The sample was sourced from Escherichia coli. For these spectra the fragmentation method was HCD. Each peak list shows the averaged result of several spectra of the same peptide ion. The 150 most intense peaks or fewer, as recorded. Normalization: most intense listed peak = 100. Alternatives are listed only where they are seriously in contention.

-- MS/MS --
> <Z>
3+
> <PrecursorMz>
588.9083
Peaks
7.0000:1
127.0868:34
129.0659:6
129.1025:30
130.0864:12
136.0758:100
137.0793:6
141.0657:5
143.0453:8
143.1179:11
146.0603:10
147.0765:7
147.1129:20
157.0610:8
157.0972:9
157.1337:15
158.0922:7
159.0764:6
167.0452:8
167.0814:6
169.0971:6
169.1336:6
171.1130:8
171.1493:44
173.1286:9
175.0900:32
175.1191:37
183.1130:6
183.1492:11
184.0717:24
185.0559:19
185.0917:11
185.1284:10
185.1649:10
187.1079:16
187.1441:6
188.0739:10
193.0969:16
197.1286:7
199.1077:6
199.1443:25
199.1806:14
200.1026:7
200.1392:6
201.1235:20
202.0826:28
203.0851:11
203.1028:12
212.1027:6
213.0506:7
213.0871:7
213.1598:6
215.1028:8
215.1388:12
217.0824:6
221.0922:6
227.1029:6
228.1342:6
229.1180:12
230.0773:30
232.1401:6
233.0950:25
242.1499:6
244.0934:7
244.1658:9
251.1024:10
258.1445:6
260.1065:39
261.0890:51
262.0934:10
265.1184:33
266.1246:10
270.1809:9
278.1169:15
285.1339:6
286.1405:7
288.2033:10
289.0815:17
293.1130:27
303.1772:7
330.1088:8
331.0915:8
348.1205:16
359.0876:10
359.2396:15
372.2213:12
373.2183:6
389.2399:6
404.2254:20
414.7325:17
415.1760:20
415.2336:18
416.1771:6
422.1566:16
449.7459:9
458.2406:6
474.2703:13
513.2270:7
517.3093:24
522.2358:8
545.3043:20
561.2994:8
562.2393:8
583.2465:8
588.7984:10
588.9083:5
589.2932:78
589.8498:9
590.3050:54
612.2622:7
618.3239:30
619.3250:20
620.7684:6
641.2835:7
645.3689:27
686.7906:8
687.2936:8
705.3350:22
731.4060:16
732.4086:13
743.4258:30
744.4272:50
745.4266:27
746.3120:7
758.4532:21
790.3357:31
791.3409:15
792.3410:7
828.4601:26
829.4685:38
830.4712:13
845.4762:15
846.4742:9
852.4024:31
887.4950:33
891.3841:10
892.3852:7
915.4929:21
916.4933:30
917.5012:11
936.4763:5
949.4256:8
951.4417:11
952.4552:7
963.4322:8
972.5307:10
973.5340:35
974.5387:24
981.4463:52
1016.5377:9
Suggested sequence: NDYDQTHTPMFHQM (near certain)
Mods: none
Calculated mass: 1763.7032 Da
Share of listed intensity explained: 18%
Cleavages seen: 7 of 13
From protein: Phenylalanine--tRNA ligase alpha subunit (pheS, P08312)
Protein's organism: Escherichia coli
Interpreted peaks:
| m/z | ion |
|---|---|
| 136.08 | imm(Y) |
| 261.09 | y2-NH3 |
| 260.11 | y2-H2O |
| 790.34 | y6 |
| 230.08 | b2 |
| 202.08 | a2 |
| 415.18 | y3 |
| 791.34 | y6 13C |
| 278.12 | y2 |
| 262.09 | y2-NH3 13C |
| 891.38 | y7 |
| 562.24 | y4 |
| 687.29 | y11^2 13C |
| 686.79 | y11^2 |
| 892.39 | y7 13C |
| 213.05 | b2-NH3 |
| 792.34 | y6 13C2 |
| 137.08 | imm(Y) 13C |
| 620.77 | y10-NH3^2 |
| 416.18 | y3 13C |
| 588.91 | parent^3 |